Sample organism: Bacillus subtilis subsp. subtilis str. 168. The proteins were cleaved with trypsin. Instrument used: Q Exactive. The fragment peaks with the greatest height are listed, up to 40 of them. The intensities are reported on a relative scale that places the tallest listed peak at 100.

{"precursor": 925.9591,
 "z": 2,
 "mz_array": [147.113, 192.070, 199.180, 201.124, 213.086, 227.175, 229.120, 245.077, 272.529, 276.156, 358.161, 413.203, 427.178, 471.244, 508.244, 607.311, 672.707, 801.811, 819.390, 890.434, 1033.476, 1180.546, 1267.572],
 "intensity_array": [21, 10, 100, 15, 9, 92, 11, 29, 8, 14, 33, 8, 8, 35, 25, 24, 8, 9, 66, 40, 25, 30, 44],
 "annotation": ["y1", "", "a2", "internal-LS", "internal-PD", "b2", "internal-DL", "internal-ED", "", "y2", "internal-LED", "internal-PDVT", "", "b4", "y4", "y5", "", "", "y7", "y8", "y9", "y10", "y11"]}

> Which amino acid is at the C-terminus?
Lysine, written K.

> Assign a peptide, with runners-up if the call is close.
LLEDLSFE[Methyl]APDVTMEK
Estimated confidence: 90%
Not ruled out: n/a

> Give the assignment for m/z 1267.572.
At m/z 1267.572 the ion is y11, which denotes the last 11 residues (SFEAPDVTMEK), charge 1+.